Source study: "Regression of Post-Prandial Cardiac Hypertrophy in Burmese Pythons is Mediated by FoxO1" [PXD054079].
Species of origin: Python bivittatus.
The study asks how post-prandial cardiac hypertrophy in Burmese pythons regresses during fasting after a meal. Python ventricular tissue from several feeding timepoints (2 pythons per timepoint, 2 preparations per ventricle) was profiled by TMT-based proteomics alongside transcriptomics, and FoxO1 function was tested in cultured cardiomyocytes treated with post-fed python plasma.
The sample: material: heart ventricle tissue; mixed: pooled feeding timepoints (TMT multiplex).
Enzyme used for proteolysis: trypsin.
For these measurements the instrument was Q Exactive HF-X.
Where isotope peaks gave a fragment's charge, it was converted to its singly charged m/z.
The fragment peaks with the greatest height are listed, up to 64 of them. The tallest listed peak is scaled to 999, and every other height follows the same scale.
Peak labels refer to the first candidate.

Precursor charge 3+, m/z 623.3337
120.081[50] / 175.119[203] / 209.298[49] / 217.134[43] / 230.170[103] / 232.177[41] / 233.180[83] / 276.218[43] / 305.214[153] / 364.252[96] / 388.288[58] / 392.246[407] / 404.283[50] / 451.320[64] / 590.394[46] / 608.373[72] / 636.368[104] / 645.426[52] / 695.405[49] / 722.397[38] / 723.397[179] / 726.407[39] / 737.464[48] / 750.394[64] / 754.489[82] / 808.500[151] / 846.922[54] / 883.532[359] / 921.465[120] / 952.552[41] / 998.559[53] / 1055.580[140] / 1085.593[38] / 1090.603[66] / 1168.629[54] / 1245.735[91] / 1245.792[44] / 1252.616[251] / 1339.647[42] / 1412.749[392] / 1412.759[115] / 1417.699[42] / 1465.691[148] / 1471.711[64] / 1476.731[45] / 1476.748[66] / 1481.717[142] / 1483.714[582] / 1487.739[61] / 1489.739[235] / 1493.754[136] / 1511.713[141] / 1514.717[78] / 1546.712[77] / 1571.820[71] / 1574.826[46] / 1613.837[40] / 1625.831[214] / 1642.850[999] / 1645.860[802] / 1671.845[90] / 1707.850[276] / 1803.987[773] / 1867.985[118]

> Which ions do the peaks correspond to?
120.081 = immonium F, 175.119 = y1, 305.214 = whole tag, 364.252 = a1, 392.246 = b1, 590.394 = y2-NH3, 608.373 = a3, 636.368 = b3, 695.405 = a4, 723.397 = b4, 737.464 = y3-NH3, 754.489 = y3, 883.532 = y4, 921.465 = b6-CH4SO, 998.559 = y5, 1168.629 = y7-CH4SO, 1412.749 = y9-CH4SO, 1476.748 = y9, 1867.985 = precursor

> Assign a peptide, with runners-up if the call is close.
[TMTpro]-SPFSM[Oxidation]DEFK[TMTpro]R [secure]